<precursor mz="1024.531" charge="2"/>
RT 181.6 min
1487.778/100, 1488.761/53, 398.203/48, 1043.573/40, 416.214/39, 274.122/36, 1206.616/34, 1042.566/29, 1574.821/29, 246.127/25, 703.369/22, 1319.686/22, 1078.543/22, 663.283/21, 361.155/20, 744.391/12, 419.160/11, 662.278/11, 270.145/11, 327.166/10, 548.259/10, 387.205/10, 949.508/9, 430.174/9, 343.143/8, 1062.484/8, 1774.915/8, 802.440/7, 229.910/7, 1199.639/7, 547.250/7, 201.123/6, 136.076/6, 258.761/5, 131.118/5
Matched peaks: 703.37 -> y7+ | 802.44 -> y8+ +V | 949.51 -> y9+ +F | 1078.54 -> y10+ +E | 1206.62 -> y11+ +Q | 1319.69 -> y12+ +L | 1487.78 -> y14+ +PA | 744.39 -> y14++ | 1574.82 -> y15+ +S | 1774.92 -> y17+ +SL | 274.12 -> b2+ +LC[Carbamidomethyl] | 361.16 -> b3+ +S | 343.14 -> b3-H2O+ | 246.13 -> a2+ | 201.12 -> int(SL)
What it could be:
1. LC[Carbamidomethyl]SLSPALQEFVGASELAR (confidence 99%)
Mods: carbamidomethylation on C2 | Molecular formula: C89H146N24O29S | Monoisotopic mass: 2047.0408 Da | Cleavages seen: 10 of 18 | Precursor neutral mass: 2047.047 Da

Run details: Proteolytic enzyme: trypsin. Instrument = Q Exactive.